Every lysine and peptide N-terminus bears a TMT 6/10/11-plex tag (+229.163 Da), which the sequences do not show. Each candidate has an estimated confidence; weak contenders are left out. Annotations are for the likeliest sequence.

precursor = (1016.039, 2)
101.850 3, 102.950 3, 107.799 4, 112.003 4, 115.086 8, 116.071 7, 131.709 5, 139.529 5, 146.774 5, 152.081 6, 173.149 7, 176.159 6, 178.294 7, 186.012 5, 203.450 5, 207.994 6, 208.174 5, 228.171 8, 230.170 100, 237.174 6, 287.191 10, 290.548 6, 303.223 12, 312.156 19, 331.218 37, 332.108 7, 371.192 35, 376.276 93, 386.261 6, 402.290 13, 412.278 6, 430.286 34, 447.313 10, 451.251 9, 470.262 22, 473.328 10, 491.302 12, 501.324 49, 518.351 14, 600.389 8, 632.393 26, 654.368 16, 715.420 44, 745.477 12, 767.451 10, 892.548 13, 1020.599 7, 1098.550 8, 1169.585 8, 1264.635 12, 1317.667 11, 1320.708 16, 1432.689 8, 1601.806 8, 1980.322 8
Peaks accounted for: tag ion = 230.170, a1 = 303.223, b1 = 331.218, internal SED = 332.108, y1 = 376.276, a2 = 402.290, b2-H2O = 412.278, b2 = 430.286, a3 = 473.328, y2 = 491.302, b3 = 501.324, b4 = 600.389, y3 = 654.368, b5 = 715.420, y4 = 767.451, y7 = 1098.550, y8 = 1169.585, b10 = 1264.635, y12 = 1601.806
Match: TVAVDFASEDIYDK 99%
PTMs: only the fixed ones
Formula: C86[13C]8H145N17[15N]2O30
Calculated mass: 2030.0614 Da
Explained intensity: 59%
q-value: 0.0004
Precursor neutral mass: 2030.063 Da
Order taken from the database: S8-D10

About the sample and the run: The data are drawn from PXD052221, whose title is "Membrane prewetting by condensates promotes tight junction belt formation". Source organism: Canis lupus familiaris. Sample conditions: strain: MDCK-II. The digesting enzyme was trypsin. MS used: Orbitrap Fusion Lumos.